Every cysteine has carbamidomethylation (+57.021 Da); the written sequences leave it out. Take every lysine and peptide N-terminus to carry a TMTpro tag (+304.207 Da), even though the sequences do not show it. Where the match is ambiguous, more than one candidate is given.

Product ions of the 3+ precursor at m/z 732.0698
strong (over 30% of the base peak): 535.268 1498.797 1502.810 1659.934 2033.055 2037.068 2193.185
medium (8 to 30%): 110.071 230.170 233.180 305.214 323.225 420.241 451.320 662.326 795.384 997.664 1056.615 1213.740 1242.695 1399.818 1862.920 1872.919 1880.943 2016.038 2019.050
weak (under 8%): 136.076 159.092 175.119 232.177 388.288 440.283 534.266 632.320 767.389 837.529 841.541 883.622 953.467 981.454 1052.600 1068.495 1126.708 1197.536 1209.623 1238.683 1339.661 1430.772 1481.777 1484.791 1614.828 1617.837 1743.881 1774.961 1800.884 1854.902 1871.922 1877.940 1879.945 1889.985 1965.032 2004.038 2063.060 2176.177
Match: DDPYWSENKK (0.99)
Formula: C81[13C]21H155N17[15N]6O29 | Theoretical neutral mass: 2193.1888 Da | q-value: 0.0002 | Precursor neutral mass: 2193.188 Da | Stretches of unproven order: none
Ions assigned:
mz,ion
136.076,Imm-Y
159.092,Imm-W
305.214,whole tag
420.241,b1
451.320,y1
535.268,b2
632.320,b3
767.389,a4
795.384,b4
883.622,y2
953.467,a5
981.454,b5
997.664,y3
1068.495,b6
1126.708,y4
1197.536,b7
1213.740,y5
1399.818,y6
1659.934,y8
1743.881,b9
1774.961,y9

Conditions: Species of origin: Rattus norvegicus. Experimental condition: material: hippocampus; time: aged (70 weeks old at start); tmt mix: ethanol gavage and water gavage rats; fraction: 24. The proteins had been digested by trypsin. Instrument = Q Exactive HF.